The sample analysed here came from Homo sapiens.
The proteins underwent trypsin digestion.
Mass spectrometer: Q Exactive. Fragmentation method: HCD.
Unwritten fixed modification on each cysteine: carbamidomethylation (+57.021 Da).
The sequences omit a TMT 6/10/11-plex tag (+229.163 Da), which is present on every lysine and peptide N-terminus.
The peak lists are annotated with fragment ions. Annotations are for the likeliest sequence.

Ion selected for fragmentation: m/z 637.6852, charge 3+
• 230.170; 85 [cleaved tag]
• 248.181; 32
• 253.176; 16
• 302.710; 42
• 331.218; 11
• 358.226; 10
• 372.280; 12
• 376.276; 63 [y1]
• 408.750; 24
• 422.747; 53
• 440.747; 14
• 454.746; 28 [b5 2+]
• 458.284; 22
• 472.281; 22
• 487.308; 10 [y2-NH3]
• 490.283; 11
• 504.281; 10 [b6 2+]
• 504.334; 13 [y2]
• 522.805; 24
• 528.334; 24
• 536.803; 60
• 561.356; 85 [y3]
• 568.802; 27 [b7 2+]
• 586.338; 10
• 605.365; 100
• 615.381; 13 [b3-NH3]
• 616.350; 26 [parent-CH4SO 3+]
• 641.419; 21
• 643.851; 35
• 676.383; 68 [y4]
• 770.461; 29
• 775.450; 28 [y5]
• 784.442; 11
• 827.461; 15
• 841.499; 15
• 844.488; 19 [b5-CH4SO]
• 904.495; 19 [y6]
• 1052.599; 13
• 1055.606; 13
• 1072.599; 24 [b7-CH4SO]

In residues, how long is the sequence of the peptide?
Peptide length = 12 residues.

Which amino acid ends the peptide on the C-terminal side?
K (lysine).

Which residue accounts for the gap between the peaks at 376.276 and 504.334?
Gap 128.058: glutamine (Q), residue mass 128.059.

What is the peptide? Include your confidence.
RFVM(ox)EVEVDGQK
Estimated probability: 99%

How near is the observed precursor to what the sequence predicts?
Expected m/z 637.6852; deviation 0.0 ppm.